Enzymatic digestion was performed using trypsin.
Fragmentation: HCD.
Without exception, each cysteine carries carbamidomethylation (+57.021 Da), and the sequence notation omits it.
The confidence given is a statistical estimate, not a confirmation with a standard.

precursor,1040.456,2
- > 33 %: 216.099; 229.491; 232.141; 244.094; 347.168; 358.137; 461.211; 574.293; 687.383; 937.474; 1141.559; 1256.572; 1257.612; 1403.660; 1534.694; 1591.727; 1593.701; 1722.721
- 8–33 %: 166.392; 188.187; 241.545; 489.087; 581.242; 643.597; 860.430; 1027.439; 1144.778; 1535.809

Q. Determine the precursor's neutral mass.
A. With 1.00728 as the proton mass, (m/z − 1.00728) × 2 = 2078.897 Da.

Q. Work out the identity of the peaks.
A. {"y14": 1591.727, "y12": 1403.660, "b2": 244.094, "y2": 232.141, "y10": 1141.559, "y8": 937.474, "b3": 358.137, "y5": 574.293, "y4": 461.211, "y11": 1256.572, "y6": 687.383, "y13": 1534.694, "y3": 347.168, "a2": 216.099}

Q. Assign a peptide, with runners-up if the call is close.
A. NENMGMFDGFSYIINDGR (firm)

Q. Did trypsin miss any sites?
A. Missed sites: 0.